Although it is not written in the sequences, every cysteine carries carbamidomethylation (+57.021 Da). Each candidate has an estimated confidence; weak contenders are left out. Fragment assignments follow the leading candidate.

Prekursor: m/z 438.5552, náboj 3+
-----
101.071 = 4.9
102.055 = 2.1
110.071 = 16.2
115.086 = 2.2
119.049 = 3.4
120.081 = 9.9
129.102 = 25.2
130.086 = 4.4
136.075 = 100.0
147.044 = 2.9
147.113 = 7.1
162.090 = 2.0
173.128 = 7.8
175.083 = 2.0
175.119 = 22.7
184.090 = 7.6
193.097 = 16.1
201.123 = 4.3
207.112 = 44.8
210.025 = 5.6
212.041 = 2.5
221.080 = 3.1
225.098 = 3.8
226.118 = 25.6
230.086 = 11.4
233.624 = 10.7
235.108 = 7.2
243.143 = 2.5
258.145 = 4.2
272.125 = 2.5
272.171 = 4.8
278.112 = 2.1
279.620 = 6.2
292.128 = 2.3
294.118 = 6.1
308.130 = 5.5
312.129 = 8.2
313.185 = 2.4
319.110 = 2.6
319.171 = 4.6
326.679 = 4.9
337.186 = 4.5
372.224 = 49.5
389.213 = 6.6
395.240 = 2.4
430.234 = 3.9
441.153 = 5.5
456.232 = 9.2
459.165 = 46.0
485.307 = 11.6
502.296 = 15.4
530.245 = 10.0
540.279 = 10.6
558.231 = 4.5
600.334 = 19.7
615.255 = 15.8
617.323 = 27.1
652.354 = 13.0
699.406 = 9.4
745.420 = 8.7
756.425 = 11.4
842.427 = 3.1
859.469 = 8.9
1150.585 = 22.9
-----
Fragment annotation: 175.119 [y1 +R]; 389.213 [y3 +VD]; 502.296 [y4 +L]; 617.323 [y5 +D]; 745.420 [y6 +K]; 859.469 [y7 +N]; 430.234 [y7(2+)]; 540.279 [y9(2+) +GY]; 1150.585 [y10 +A]; 235.108 [b2 +YA]; 292.128 [b3 +G]; 243.143 [y4-NH3(2+)]; 842.427 [y7-NH3]; 207.112 [a2]; 136.075 [imm Y]
Best match: YAGYNKDLVDR
Reliability: 0.99
Molecular formula: C58H88N16O19; Error: +2.0 ppm; Taxon: Sordaria macrospora; Stretches of unproven order: V9-D10

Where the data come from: The analysed material came from Sordaria macrospora. The sample: strain: R19027 (wild type); genotype: wild type; genome: PRJNA391581; material: mycelium; time: 7 days; medium: BMM liquid medium; method: trypsin digestion, pH 8. Proteins were subjected to digestion with trypsin.